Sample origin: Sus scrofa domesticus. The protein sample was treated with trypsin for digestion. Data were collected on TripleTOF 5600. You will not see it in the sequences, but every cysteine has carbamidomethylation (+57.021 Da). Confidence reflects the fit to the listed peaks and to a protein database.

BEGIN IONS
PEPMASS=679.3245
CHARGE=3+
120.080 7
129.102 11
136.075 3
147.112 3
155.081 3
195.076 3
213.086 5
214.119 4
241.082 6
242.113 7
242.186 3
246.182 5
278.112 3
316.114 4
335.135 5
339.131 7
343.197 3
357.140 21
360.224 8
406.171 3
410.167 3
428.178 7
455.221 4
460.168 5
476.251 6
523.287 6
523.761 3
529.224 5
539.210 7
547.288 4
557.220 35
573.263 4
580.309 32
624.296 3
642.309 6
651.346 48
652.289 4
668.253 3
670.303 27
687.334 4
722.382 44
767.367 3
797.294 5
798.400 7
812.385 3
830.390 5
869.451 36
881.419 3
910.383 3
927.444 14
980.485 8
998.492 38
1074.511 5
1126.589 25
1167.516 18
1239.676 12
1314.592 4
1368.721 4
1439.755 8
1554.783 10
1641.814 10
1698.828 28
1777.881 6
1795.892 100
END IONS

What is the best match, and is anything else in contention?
{"(pyro)-QEPGSDAEIKEFAAGYNVK": "very high"}

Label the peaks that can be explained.
mz,ion
120.080,immonium F
129.102,y(1)-H2O
136.075,immonium Y
147.112,y(1)
155.081,int(PG)
213.086,a(2)
214.119,int(NV)
241.082,b(2)
242.113,int(PGS)
242.186,int(IK)
246.182,y(2)
278.112,int(YN)
316.114,int(DAE)
335.135,int(GYN)
343.197,y(3)-NH3
357.140,int(PGSD)
360.224,y(3)
406.171,int(AGYN)
428.178,int(PGSDA)
476.251,int(KEFA)
523.287,y(4)
557.220,int(PGSDAE)
580.309,y(5)
651.346,y(6)
668.253,b(7)
722.382,y(7)
797.294,b(8)
869.451,y(8)
910.383,b(9)
980.485,y(9)-H2O
998.492,y(9)
1126.589,y(10)
1167.516,b(11)
1239.676,y(11)
1314.592,b(12)
1368.721,y(12)
1439.755,y(13)
1554.783,y(14)
1641.814,y(15)
1698.828,y(16)
1777.881,y(17)-H2O
1795.892,y(17)

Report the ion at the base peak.
The signal at m/z 1795.892 corresponds to y(17), namely the last 17 residues (PGSDAEIKEFAAGYNVK), charge 1+.

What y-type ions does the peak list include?
y1, y2, y3, y4, y5, y6, y7, y8, y9, y10, y11, y12, y13, y14, y15, y16 and y17.

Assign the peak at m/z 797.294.
m/z 797.294 is labelled b(8), which refers to the first 8 residues (QEPGSDAE), charge 1+.